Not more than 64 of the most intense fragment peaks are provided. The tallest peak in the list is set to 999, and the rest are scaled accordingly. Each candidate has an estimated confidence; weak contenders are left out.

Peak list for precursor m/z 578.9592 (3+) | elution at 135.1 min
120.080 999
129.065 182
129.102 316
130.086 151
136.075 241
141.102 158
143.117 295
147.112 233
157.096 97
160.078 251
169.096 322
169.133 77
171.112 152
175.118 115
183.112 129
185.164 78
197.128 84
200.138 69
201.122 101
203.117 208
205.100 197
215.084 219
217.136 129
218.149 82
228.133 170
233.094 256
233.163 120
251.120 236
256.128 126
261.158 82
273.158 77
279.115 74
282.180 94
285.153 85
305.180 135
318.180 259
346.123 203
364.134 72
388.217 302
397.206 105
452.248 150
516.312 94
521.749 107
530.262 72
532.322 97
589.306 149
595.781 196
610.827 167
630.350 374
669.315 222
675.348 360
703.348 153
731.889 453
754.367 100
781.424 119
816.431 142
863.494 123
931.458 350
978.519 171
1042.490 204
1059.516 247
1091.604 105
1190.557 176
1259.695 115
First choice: GAVGLFMQDLNHFSAK (prob. 99%)
Modifications: none | Formula: C78H119N21O22S | Theoretical neutral mass: 1733.8559 Da | Mass error: -0.1 ppm | Share of listed intensity explained: 43% | Cleavages seen: 14 of 15 | Protein match: Biliverdin reductase A (blvra, A0A671UCA6) | Position in protein: 241-256 | Observed mass: 1733.856 Da | Residues whose order the peaks leave open: G1-A2
Fragment assignments:
m/z 120.080: Imm-F
m/z 129.065: b2
m/z 129.102: y1-H2O
m/z 130.086: y1-NH3
m/z 147.112: y1
m/z 200.138: a3
m/z 201.122: y2-NH3
m/z 218.149: y2
m/z 228.133: b3
m/z 285.153: b4
m/z 305.180: y3
m/z 318.180: internal GLF
m/z 452.248: y4
m/z 521.749: y9-NH3^2+
m/z 530.262: y9^2+
m/z 589.306: y5
m/z 595.781: y10^2+
m/z 669.315: y11^2+
m/z 703.348: y6
m/z 754.367: y13^2+
m/z 816.431: y7
m/z 931.458: y8
m/z 1042.490: y9-NH3
m/z 1059.516: y9
m/z 1190.557: y10
Looks chimeric with: MTMIPAIDSFLKPGSK [z=3] - b2 233.094, b3 364.134, y4 388.217, y5 516.312, y8 863.494, y9 978.519, y10 1091.604, y12 1259.695

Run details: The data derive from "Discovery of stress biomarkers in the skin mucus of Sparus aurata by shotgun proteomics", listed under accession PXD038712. Sample: Sparus aurata. Conditions of this sample: material: skin mucus; treatment: hypoxia. Enzyme: trypsin. Measurements were performed with Q Exactive as the instrument.